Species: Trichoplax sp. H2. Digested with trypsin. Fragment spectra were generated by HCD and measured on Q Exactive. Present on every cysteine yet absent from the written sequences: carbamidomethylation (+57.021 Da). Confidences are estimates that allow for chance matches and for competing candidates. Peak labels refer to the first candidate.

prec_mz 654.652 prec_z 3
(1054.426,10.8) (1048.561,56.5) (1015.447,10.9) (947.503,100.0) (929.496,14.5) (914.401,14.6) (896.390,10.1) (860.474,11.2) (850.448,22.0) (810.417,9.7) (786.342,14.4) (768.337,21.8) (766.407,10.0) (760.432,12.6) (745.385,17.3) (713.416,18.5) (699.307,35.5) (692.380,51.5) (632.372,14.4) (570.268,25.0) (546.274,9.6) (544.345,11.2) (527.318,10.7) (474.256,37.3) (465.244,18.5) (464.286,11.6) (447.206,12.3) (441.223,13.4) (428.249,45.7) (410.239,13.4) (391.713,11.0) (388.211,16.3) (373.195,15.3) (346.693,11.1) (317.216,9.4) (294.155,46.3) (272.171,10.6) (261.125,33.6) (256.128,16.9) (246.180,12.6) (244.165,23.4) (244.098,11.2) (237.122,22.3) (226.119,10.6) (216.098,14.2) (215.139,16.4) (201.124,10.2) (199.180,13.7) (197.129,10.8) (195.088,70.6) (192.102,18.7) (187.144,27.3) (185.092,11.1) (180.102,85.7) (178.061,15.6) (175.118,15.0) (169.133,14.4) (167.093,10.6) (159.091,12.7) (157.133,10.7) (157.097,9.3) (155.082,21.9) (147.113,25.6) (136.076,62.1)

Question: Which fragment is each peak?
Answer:
mz,ion
147.113,y1
246.180,y2
317.216,y3
464.286,y4
692.380,y6
346.693,y6²⁺
850.448,y8
947.503,y9
474.256,y9²⁺
1048.561,y10
195.088,b2
294.155,b3
441.223,b4
570.268,b5
699.307,b6
786.342,b7
914.401,b8
1015.447,b9
388.211,y7-H2O²⁺
929.496,y9-H2O
465.244,y9-H2O²⁺
768.337,b7-H2O
896.390,b8-H2O
167.093,a2
155.082,internal PG
216.098,internal SQ
256.128,internal TPG
447.206,internal PMFA
546.274,internal PMFAV

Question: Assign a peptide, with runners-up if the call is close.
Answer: GHVFEESQTPGTPMFAVK, 0.99

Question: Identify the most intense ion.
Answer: The ion at m/z 947.503 is y9, corresponding to the last 9 residues (PGTPMFAVK), charge 1+.

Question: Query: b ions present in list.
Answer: b2, b3, b4, b5, b6, b7, b8 and b9.